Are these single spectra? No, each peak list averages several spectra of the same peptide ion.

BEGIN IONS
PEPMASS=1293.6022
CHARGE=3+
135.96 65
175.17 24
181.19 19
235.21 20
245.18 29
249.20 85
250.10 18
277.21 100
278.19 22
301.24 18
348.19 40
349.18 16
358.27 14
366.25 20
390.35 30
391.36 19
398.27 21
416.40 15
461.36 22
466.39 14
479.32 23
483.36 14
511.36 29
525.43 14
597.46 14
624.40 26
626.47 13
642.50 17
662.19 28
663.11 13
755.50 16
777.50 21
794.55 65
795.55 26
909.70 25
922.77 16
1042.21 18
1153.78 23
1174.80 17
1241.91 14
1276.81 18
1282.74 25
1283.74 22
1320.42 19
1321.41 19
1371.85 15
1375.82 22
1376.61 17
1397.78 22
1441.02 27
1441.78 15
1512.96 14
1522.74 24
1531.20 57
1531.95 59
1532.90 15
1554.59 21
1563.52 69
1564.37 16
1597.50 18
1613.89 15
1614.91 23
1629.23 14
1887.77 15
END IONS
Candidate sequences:
1. YLIYAMPM(ox)LQSAADLSAHTTATDDEMLDYTNQLR (confidence 70%)
2. YLIYAM(ox)PMLQSAADLSAHTTATDDEMLDYTNQLR (confidence 30%)
The site of the modification is ambiguous.
Annotation, taking the likeliest candidate:
277.21 b2
249.20 a2
794.55 y6
390.35 b3
1441.02 y26++
795.55 y6 iso1
624.40 b5
1282.74 y10
175.17 y1
1153.78 y9
1283.74 y10 iso1
1397.78 y11
777.50 y6-NH3
1320.42 y24++
1042.21 y28+++
1276.81 y23++
755.50 b6
1613.89 y13
416.40 y3
1241.91 b23++
525.43 a4

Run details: Biological source: Zea mays. Fragmentation technique: HCD. Fragment m/z values are accurate only to about 0.5.